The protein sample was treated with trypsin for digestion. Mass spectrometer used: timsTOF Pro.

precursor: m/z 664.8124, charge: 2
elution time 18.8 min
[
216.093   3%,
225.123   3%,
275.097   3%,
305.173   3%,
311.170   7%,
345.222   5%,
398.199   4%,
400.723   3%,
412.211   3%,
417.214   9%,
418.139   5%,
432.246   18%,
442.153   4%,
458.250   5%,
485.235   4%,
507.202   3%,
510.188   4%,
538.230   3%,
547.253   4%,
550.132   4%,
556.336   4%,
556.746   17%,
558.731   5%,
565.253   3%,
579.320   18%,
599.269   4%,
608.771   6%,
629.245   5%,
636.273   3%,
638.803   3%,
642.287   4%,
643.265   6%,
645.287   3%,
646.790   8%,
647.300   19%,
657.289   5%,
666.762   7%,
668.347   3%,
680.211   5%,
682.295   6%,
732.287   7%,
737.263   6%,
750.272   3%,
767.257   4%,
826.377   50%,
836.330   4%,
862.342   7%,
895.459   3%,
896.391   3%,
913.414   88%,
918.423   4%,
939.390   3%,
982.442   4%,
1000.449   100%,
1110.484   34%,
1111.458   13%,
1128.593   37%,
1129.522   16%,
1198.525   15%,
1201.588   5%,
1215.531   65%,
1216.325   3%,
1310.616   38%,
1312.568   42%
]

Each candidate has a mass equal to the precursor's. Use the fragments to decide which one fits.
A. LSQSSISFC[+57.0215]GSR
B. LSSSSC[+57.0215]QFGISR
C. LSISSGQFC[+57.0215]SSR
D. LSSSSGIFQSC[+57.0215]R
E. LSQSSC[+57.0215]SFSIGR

E, LSQSSC[+57.0215]SFSIGR. The b and y ions that match come to 4 for A, 2 for B, 1 for C, 1 for D and 6 for E.

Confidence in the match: 99%
Peak annotations:
  1000.449 y9
  913.414 y8
  1215.531 y11
  826.377 y7
  1110.484 y10-H2O
  579.320 y5
  311.170 b3-H2O
  732.287 b7-H2O
  345.222 y3
  485.235 b5-H2O
  599.269 y11-H2O++
  982.442 y9-H2O
  398.199 b4-H2O
  896.391 y8-NH3